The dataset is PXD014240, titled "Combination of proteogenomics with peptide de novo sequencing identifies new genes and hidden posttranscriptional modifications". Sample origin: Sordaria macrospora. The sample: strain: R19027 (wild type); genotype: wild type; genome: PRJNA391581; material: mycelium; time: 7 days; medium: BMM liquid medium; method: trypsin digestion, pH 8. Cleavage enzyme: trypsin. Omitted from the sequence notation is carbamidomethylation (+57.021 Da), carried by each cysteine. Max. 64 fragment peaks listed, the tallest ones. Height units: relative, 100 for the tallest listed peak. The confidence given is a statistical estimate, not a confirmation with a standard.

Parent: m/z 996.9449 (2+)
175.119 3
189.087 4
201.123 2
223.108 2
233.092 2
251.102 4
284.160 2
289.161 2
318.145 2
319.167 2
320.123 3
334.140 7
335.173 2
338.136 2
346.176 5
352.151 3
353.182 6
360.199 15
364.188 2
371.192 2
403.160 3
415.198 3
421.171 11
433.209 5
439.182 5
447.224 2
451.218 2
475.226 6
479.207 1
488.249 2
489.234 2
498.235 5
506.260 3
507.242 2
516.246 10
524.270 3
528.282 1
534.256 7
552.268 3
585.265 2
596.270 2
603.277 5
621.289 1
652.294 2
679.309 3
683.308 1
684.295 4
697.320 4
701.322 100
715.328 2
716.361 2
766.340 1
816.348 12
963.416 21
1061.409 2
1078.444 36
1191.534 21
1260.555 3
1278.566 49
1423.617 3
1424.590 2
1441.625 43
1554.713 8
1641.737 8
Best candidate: TSYSLYSLDFDPEDANR
Match probability: 99%
PTMs: none
Chemical formula: C87H125N21O33
Mass error: +0.2 ppm
Matched intensity: 86%
Bonds covered: 14 of 16
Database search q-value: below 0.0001
Fragment ions:
- y1, 175.119
- b2, 189.087
- internal SL, 201.123
- internal SY-CO, 223.108
- internal SY-H2O, 233.092
- internal SY, 251.102
- y2, 289.161
- internal SYS-H2O, 320.123
- b3-H2O, 334.140
- internal SYS, 338.136
- internal YSL-H2O, 346.176
- b3, 352.151
- y3, 360.199
- internal YSL, 364.188
- b4-H2O, 421.171
- b4, 439.182
- internal SYSL, 451.218
- y4, 475.226
- a5, 524.270
- b5-H2O, 534.256
- b5, 552.268
- y10²⁺, 596.270
- y6-H2O, 683.308
- y6-NH3, 684.295
- b6-H2O, 697.320
- y6, 701.322
- b6, 715.328
- y7, 816.348
- y8, 963.416
- y9-NH3, 1061.409
- y9, 1078.444
- y10, 1191.534
- y11-H2O, 1260.555
- y11, 1278.566
- y12-H2O, 1423.617
- y12-NH3, 1424.590
- y12, 1441.625
- y13, 1554.713
- y14, 1641.737